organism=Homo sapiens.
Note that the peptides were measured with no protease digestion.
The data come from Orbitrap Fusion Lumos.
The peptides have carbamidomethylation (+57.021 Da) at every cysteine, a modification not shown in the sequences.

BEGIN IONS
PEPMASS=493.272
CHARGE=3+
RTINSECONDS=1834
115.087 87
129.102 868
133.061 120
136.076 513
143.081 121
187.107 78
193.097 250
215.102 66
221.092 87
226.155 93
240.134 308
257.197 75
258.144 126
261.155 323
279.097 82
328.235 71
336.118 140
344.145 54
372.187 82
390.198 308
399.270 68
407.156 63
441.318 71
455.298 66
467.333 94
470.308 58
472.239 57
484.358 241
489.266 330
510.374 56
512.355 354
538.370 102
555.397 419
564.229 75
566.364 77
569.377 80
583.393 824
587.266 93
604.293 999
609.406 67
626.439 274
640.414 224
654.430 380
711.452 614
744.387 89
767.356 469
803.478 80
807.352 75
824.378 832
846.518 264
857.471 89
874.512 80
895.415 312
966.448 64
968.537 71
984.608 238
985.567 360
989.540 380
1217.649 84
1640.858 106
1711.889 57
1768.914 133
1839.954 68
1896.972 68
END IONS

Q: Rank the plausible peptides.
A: KKALAAAGYDVEKN - 99%

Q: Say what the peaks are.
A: 115.087 internal AA-CO, 129.102 b2(2+), 133.061 y1, 136.076 imm. Y, 143.081 internal AA, 187.107 internal DV-CO, 193.097 internal GY-CO, 215.102 internal DV, 221.092 internal GY, 240.134 internal EK-H2O, 257.197 b2, 258.144 internal EK, 261.155 y2, 279.097 internal YD, 328.235 b3, 336.118 internal GYD, 344.145 internal DVE, 372.187 y3-H2O, 390.198 y3, 407.156 internal AGYD, 441.318 b4, 472.239 y4-NH3, 484.358 a5, 489.266 y4, 512.355 b5, 555.397 a6, 566.364 b6-NH3, 583.393 b6, 587.266 y5-NH3, 604.293 y5, 654.430 b7, 711.452 b8, 767.356 y6, 807.352 y7-NH3, 824.378 y7, 846.518 a9, 874.512 b9, 895.415 y8, 966.448 y9, 989.540 b10, 1217.649 b12